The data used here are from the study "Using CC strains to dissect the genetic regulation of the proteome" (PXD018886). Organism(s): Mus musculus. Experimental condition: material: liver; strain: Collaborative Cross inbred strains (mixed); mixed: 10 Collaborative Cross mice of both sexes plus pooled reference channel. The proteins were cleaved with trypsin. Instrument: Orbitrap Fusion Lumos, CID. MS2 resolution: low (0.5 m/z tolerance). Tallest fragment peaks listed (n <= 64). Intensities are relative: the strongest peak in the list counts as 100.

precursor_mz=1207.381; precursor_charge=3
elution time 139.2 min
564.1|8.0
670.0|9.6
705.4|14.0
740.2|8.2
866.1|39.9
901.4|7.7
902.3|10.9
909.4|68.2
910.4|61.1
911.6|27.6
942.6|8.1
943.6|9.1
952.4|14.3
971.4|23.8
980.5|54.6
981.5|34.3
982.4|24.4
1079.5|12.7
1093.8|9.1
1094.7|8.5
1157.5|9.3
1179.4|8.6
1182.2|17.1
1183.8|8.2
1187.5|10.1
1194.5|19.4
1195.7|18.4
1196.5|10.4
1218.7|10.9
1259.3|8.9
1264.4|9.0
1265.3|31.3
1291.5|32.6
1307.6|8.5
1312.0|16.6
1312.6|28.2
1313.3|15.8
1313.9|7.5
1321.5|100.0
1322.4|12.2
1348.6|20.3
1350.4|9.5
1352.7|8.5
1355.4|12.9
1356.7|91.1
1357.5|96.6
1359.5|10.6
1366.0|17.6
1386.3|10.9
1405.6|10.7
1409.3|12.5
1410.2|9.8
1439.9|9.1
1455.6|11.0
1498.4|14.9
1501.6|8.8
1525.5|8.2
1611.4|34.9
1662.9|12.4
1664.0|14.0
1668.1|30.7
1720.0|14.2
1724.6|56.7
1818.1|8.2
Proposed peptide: [TMT6plex]-K[TMT6plex]PEIAQVIASYAATGPEQLTLAPGQLILIR
Reliability: 90%
Could also be: n/a
Modified residues: a TMT 6/10/11-plex tag on the N-terminus and a TMT 6/10/11-plex tag on K1
Elemental formula: C160[13C]8H281N39[15N]2O46
Neutral mass: 3619.121 Da
Order not fixed by the main ion series: K1-Q18, P23-R30
Fragment assignments: 909.4 y8, 980.5 y9, 1093.8 y10, 1194.5 y11, 1307.6 y12, 1157.5 b18++, 1264.4 b20++, 1356.7 b22++, 1195.7 y11 isotope